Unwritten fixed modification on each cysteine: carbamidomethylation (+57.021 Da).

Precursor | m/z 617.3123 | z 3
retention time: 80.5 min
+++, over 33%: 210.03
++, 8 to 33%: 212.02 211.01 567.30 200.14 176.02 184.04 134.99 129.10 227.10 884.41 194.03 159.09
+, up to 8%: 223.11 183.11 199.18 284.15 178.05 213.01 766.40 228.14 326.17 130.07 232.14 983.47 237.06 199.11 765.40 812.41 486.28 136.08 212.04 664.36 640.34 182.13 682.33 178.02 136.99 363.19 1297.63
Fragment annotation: y2+ +GR (232.14) | y5+ +PHT (567.30) | y5++ (284.15) | y6+ +D (682.33) | y8+ +AM (884.41) | y9+ +V (983.47) | y13+ (1297.63) | b2+ +QV (228.14) | b6+ (640.34) | a2+ (200.14)
Assignment: QVPEVSGGLVAMDPHTGR
Probability correct: 90%
Calculated monoisotopic mass: 1848.9152 Da | Precursor error: -0.1 ppm | Explained intensity: 18% | Cleavages seen: 8 of 17 | Neutral mass: 1848.915 Da

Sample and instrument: The digestion used trypsin. The peptides were measured on Q Exactive.